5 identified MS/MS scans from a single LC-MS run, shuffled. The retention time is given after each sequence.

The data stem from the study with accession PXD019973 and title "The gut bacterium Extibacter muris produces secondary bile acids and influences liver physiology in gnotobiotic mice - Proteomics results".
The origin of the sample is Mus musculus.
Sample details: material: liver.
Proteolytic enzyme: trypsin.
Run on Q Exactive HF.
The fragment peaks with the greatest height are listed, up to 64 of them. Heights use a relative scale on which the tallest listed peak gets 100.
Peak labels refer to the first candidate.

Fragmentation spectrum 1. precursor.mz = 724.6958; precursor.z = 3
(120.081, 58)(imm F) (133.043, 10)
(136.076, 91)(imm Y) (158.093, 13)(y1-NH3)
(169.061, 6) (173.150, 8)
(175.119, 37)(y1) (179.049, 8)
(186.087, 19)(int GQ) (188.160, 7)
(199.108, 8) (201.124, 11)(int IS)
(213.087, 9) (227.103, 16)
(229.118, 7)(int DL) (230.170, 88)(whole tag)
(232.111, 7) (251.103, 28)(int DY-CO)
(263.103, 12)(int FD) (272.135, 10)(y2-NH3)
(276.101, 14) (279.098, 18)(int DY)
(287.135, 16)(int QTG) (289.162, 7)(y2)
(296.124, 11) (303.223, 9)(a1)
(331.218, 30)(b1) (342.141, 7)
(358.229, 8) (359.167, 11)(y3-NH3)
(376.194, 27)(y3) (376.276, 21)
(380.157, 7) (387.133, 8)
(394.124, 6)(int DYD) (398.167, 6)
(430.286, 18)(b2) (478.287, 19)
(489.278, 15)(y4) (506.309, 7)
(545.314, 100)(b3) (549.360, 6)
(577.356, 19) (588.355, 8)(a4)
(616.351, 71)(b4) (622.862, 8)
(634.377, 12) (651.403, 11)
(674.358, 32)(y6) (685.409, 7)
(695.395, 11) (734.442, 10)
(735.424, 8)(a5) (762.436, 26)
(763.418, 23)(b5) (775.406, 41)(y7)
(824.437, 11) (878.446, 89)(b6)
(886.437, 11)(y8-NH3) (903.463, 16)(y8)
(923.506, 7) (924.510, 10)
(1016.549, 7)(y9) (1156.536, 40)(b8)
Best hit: (+229.16)-TVDAFDYDLQTGQISNR (prob. 99%)
Eluted at 78.5 min

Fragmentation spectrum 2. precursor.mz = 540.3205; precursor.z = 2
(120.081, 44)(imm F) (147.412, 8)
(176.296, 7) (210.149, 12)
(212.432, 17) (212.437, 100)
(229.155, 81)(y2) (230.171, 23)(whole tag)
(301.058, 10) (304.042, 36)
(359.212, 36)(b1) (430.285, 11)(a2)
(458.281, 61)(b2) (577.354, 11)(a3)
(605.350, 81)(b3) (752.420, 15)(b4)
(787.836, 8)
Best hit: (+229.16)-EVFFVPL (prob. 98%)
Eluted at 111.8 min

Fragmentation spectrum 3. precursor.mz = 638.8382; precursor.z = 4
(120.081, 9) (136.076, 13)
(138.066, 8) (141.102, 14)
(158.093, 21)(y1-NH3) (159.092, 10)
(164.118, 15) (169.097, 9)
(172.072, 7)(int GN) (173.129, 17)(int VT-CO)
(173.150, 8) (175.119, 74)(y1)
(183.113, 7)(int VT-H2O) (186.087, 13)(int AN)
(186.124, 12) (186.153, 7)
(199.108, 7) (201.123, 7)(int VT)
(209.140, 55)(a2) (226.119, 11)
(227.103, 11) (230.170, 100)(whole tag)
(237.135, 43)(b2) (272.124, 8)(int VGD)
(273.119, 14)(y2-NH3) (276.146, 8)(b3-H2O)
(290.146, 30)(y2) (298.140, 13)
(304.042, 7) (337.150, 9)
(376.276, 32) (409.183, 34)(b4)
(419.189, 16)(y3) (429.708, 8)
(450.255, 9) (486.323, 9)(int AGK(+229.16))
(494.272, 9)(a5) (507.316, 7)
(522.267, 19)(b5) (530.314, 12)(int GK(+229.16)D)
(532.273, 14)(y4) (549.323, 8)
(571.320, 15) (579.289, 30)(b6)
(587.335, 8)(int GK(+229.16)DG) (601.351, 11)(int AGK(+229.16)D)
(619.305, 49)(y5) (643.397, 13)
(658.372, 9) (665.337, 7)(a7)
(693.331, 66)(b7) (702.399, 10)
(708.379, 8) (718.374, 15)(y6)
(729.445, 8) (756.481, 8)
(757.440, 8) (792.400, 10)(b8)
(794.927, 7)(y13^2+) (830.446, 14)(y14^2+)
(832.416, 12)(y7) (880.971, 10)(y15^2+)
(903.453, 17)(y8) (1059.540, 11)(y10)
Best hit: HVGDLGNVTAGK(+229.16)DGVANVSIEDR (prob. 99%)
Eluted at 57.9 min

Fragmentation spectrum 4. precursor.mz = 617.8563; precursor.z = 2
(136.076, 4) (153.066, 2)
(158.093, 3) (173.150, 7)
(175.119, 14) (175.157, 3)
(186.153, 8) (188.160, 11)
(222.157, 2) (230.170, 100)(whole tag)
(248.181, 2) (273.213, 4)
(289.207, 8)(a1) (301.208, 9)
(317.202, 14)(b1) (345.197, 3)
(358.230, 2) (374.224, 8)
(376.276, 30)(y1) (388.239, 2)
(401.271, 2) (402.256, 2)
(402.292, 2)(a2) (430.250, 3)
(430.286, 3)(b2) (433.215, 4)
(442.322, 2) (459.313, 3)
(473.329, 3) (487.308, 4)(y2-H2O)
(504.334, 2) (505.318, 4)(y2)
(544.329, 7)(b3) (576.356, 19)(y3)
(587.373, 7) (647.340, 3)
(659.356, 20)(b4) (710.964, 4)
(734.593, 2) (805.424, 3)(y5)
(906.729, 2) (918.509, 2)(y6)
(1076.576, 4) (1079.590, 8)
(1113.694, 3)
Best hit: (+229.16)-SINN(+0.98)AEK(+229.16) (prob. 99%)
Eluted at 37.9 min

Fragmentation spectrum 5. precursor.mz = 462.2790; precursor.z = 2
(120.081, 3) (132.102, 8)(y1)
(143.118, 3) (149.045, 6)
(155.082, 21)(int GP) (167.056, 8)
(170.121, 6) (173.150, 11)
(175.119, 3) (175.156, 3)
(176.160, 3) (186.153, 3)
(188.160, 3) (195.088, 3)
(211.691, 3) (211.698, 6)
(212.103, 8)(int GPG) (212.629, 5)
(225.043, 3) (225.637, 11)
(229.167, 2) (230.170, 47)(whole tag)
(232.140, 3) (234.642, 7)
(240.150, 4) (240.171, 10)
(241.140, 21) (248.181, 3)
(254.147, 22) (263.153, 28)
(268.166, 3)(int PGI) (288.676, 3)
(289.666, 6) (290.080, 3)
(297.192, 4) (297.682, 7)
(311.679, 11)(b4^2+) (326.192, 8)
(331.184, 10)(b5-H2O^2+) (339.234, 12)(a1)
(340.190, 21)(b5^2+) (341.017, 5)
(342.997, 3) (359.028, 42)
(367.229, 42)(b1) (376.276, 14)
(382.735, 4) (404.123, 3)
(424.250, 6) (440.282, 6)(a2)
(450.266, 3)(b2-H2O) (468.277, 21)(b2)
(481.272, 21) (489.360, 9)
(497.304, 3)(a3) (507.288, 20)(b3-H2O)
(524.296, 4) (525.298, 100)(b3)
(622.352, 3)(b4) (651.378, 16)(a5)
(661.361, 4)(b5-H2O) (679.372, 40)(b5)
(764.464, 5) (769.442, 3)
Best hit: (+229.16)-HTGPGIL (prob. 98%)
Eluted at 43.6 min